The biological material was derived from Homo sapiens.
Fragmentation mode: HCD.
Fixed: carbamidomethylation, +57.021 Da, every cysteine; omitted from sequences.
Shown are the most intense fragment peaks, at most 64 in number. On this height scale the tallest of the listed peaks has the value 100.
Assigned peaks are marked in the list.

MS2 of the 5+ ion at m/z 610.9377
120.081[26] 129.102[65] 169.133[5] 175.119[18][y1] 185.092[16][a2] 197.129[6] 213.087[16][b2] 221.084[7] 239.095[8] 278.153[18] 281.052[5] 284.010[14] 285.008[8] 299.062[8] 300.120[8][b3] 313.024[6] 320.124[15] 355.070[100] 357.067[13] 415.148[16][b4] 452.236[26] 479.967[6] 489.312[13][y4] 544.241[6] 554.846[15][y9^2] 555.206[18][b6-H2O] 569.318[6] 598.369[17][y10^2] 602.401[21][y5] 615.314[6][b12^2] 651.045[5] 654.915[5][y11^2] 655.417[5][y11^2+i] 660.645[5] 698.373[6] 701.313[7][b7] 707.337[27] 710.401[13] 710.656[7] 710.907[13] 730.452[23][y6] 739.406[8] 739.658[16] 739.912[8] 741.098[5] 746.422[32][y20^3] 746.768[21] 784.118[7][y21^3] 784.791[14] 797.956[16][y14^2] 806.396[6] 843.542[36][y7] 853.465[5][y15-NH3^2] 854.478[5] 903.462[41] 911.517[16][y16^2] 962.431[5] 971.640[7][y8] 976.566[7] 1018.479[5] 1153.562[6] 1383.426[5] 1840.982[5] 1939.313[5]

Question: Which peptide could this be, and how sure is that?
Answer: PDSDGTKISTVKVQGNDISHKLQISKVR (high)

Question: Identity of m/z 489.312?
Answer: Assignment for m/z 489.312: y4, i.e. the last 4 residues (SKVR), charge 1+.

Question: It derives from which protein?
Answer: V-set and transmembrane domain-containing protein 2A (VSTM2A, Q8TAG5), residues 91 to 118.